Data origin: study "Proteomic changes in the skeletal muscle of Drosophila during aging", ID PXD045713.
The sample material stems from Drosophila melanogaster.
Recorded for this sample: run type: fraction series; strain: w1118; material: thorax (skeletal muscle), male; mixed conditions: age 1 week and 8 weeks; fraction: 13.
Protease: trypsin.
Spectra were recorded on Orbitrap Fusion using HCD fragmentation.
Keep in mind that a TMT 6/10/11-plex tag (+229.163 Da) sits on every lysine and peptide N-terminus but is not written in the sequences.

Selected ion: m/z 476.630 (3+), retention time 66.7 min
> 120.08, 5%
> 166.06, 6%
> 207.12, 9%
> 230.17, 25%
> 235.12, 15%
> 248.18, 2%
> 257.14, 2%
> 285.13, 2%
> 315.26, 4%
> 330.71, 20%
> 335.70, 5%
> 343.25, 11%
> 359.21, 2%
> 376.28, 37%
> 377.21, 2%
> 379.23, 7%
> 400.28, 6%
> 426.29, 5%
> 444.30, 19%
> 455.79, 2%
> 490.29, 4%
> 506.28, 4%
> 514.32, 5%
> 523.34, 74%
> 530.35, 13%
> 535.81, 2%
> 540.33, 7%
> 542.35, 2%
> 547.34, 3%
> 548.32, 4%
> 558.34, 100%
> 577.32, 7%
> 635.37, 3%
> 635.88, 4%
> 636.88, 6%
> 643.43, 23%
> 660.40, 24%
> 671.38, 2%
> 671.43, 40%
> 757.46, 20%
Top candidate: LTNIPHFK
Assignment confidence: 99%
Chemical formula: C62[13C]8H112N14[15N]2O15; Monoisotopic mass: 1426.8702 Da; Share of listed intensity explained: 86%; Bonds covered: 7 of 7; Protein: Zinc finger protein ZPR1 (Zpr1, Q9W379); Precursor neutral mass: 1426.868 Da; Residues the ladder does not order: none
Annotation:
120.08	imm. F
207.12	int PH-28
230.17	intact tag
235.12	int PH
257.14	int HF-28
285.13	int HF
315.26	a1
330.71	y3^2+
343.25	b1
376.28	y1
379.23	y4^2+
426.29	b2-18
444.30	b2
523.34	y2
530.35	a3
540.33	b3-18
558.34	b3
643.43	a4
660.40	y3
671.43	b4
757.46	y4